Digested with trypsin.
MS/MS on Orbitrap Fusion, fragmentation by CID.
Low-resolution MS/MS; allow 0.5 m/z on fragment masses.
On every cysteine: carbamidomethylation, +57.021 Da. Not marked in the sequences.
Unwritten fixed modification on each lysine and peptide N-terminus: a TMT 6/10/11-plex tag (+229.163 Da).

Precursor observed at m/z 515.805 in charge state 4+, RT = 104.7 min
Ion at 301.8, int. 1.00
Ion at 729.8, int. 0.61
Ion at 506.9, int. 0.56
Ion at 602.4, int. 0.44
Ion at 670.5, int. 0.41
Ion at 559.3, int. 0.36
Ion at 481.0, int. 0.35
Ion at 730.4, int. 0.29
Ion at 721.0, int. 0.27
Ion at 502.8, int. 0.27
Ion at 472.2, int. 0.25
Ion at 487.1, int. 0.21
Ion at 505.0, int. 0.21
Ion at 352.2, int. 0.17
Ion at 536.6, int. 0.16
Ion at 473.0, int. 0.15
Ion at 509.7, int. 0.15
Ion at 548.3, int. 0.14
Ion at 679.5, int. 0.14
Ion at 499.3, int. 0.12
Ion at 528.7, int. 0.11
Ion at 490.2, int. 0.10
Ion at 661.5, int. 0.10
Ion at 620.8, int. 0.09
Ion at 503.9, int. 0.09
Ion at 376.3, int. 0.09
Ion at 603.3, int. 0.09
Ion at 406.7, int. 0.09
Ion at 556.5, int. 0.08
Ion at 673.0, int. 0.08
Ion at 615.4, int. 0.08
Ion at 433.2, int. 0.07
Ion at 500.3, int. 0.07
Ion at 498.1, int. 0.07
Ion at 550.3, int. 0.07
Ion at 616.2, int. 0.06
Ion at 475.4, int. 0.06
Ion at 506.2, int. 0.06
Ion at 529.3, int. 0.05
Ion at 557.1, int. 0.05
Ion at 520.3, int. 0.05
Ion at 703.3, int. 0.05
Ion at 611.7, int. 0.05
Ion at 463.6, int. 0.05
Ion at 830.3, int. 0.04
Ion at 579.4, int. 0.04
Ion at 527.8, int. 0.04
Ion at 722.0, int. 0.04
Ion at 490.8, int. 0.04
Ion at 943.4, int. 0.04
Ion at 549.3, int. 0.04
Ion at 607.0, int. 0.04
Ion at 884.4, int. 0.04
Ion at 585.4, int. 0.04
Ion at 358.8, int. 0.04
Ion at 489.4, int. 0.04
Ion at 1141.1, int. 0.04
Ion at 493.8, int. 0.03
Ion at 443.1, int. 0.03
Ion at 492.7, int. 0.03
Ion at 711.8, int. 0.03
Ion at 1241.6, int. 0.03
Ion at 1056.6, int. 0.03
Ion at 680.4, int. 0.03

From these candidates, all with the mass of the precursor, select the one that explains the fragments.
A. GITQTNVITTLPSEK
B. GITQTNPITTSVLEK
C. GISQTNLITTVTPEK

Candidate C: GISQTNLITTVTPEK. Count of matched b and y ions: 7 for A, 5 for B and 15 for C.

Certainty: 0.99
Peak identities:
* 301.8 = y3(2+)
* 352.2 = y4(2+)
* 376.3 = y1
* 472.2 = b7(2+)
* 487.1 = b3
* 502.8 = y7(2+)
* 505.0 = y2
* 506.2 = y2 13C
* 528.7 = b8(2+)
* 559.3 = y8(2+)
* 579.4 = b9(2+)
* 602.4 = y3
* 603.3 = y3 13C
* 620.8 = b10-H2O(2+)
* 670.5 = b11-H2O(2+)
* 673.0 = y10(2+)
* 679.5 = b11(2+)
* 703.3 = y4
* 729.8 = b12(2+)
* 830.3 = b6
* 943.4 = b7
* 1056.6 = b8